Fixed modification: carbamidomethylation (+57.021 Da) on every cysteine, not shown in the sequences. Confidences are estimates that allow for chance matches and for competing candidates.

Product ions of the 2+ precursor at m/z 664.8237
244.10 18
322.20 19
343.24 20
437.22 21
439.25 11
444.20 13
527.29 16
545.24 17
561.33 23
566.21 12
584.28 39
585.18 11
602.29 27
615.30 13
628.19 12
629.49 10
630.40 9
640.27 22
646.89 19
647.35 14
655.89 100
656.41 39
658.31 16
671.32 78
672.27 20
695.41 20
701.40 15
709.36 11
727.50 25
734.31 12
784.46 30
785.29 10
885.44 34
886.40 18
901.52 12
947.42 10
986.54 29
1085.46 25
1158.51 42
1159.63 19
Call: VAGDTTLSFFDR
P(correct): 99%
Other candidates: -
Mods: none
Elemental formula: C59H89N15O20
Calculated monoisotopic mass: 1327.6408 Da
Error: -6.0 ppm
Cleavages seen: 8 of 11
Protein's organism: Prymnesium parvum
Neutral mass: 1327.633 Da
Fragment annotation: 343.24 (b4+), 437.22 (y3+), 444.20 (b5+), 527.29 (b6-H2O+), 545.24 (b6+), 566.21 (y4-H2O+), 584.28 (y4+), 585.18 (y4+ iso1), 615.30 (y11++), 640.27 (b7-H2O+), 655.89 (prec-H2O++), 658.31 (b7+), 671.32 (y5+), 672.27 (y5+ iso1), 784.46 (y6+), 785.29 (y6+ iso1), 885.44 (y7+), 886.40 (y7+ iso1), 986.54 (y8+), 1158.51 (y10+), 1159.63 (y10+ iso1)

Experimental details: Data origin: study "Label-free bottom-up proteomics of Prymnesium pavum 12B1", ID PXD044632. The sample was obtained from Prymnesium parvum. Protease for the digest: trypsin. Acquired on Orbitrap Fusion with CID. Fragment masses are of low resolution, good to about 0.5 m/z.